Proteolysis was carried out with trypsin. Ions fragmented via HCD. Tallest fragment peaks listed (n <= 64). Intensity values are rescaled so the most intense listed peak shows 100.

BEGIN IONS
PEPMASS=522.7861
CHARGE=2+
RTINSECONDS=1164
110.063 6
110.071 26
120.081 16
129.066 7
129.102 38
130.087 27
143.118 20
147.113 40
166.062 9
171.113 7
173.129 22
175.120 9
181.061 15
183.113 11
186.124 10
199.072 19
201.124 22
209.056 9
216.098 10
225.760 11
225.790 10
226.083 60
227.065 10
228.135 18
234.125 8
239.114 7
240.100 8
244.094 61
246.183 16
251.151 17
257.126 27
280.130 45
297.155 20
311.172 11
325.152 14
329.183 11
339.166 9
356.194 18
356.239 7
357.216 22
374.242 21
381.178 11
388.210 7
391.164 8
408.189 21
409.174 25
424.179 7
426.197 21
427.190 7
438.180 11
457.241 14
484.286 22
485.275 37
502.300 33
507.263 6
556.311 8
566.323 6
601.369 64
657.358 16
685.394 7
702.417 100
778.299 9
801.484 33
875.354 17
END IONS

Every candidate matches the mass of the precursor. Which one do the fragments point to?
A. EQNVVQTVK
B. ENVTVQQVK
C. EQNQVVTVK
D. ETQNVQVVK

B.

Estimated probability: 0.99
Annotation:
702.417 → y6
601.369 → y5
244.094 → b2
226.083 → b2-H2O
147.113 → y1
129.102 → y1-H2O
485.275 → y4-NH3
502.300 → y4
801.484 → y7
257.126 → internal QQ
130.087 → y1-NH3
484.286 → y4-H2O
173.129 → internal VT-CO
201.124 → internal VT
357.216 → y3-NH3
374.242 → y3
426.197 → b4-H2O
228.135 → internal VQ
356.194 → internal VQQ
246.183 → y2
325.152 → b3-H2O
457.241 → internal TVQQ
183.113 → internal VT-H2O
329.183 → internal TVQ
311.172 → internal TVQ-H2O
227.065 → b2-NH3
216.098 → a2
685.394 → y6-NH3